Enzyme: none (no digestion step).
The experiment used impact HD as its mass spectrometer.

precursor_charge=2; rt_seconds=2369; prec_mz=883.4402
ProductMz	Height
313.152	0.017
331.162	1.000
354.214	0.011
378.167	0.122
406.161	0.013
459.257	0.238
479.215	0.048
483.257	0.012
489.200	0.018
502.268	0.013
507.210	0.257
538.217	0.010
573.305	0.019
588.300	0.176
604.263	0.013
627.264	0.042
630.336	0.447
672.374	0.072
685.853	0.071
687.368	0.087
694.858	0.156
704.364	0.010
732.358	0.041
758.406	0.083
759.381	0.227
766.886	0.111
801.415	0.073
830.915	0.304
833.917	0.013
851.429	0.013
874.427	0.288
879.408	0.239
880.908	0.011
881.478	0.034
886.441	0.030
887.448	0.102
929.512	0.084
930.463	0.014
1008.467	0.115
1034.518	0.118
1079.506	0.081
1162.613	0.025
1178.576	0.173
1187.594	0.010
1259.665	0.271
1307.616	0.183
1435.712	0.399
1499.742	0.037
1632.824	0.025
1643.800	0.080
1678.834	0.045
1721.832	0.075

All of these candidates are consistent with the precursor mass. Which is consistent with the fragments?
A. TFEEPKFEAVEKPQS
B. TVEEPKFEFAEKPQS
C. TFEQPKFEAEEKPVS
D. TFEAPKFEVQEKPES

Select A (TFEEPKFEAVEKPQS). Ion types: b and y; matched: 23 for A, 8 for B, 4 for C and 4 for D.

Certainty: very strong, 99%
Annotated peaks: y3-H2O+ (313.152); y3+ (331.162); internal KPQ (354.214); b3+ (378.167); internal FEE (406.161); y4+ (459.257); a4+ (479.215); internal EKPQ (483.257); b4-H2O+ (489.200); internal EPKF (502.268); b4+ (507.210); internal PKFEA (573.305); y5+ (588.300); b5+ (604.263); y11++ (630.336); internal PKFEAV (672.374); y12-H2O++ (685.853); y6+ (687.368); y12++ (694.858); a6+ (704.364); b6+ (732.358); y7+ (758.406); y13++ (759.381); b13++ (766.886); b14++ (830.915); prec-H2O++ (874.427); y8+ (887.448); b8+ (1008.467); y9+ (1034.518); b9+ (1079.506); y10+ (1162.613); b10+ (1178.576); y11+ (1259.665); b11+ (1307.616); b12+ (1435.712); y13-H2O+ (1499.742); b14-NH3+ (1643.800)